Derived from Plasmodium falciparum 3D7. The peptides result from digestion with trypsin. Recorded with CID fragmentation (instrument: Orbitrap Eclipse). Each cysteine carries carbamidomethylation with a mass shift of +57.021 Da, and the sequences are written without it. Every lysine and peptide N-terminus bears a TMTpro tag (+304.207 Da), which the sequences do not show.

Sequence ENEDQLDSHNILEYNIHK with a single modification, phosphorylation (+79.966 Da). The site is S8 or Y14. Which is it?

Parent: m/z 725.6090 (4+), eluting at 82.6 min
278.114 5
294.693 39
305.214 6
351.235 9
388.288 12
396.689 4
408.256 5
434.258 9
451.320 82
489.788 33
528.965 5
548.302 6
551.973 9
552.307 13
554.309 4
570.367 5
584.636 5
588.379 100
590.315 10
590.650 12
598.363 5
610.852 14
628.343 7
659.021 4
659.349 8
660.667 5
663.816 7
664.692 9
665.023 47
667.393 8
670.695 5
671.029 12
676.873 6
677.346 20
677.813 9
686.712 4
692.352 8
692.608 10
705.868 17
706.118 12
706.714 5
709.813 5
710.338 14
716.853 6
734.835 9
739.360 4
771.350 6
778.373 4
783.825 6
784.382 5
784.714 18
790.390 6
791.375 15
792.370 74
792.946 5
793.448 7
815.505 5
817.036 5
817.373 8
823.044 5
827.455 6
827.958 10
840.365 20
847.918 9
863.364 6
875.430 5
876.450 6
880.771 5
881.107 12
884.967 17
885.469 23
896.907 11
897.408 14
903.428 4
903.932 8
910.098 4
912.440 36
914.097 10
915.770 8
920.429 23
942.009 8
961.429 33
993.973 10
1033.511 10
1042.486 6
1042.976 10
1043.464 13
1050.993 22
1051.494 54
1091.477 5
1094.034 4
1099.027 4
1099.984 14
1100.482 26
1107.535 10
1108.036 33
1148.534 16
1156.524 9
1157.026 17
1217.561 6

S8 is the modified position, so the peptide reads ENEDQLDS[Phospho]HNILEYNIHK. Judged by y5 2+ at 489.788, b11 2+ at 840.365 and b13 2+ at 961.429, the fit is to S8 and not to Y14.

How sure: secure, 99%
Explained peaks:
* 451.320 = y1
* 588.379 = y2
* 294.693 = y2 2+
* 351.235 = y3 2+
* 815.505 = y4
* 408.256 = y4 2+
* 489.788 = y5 2+
* 554.309 = y6 2+
* 610.852 = y7 2+
* 667.393 = y8 2+
* 792.946 = y10 2+
* 528.965 = y10 3+
* 876.450 = y11 2+
* 584.636 = y11 3+
* 660.667 = y13 3+
* 784.714 = y16 3+
* 434.258 = b1
* 548.302 = b2
* 677.346 = b3
* 792.370 = b4
* 920.429 = b5
* 1033.511 = b6
* 1148.534 = b7
* 783.825 = b10 2+
* 840.365 = b11 2+
* 896.907 = b12 2+
* 961.429 = b13 2+
* 1099.984 = b15 2+
* 1156.524 = b16 2+
* 817.036 = b17 3+
* 570.367 = y2-H2O
* 827.455 = y11-H3PO4 2+
* 884.967 = y12-H3PO4 2+
* 1217.561 = b8-H3PO4
* 677.813 = b9-H3PO4 2+
* 734.835 = b10-H3PO4 2+
* 791.375 = b11-H3PO4 2+
* 847.918 = b12-H3PO4 2+
* 912.440 = b13-H3PO4 2+
* 993.973 = b14-H3PO4 2+
* 1050.993 = b15-H3PO4 2+
* 1091.477 = b15-NH3 2+
* 1107.535 = b16-H3PO4 2+
* 278.114 = internal YN
* 305.214 = intact tag
* 793.448 = y10 2+ iso1
* 817.373 = b17 3+ iso1
* 827.958 = y11-H3PO4 2+ iso1
* 885.469 = y12-H3PO4 2+ iso1
* 897.408 = b12 2+ iso1
* 1051.494 = b15-H3PO4 2+ iso1
* 1100.482 = b15 2+ iso1
* 1157.026 = b16 2+ iso1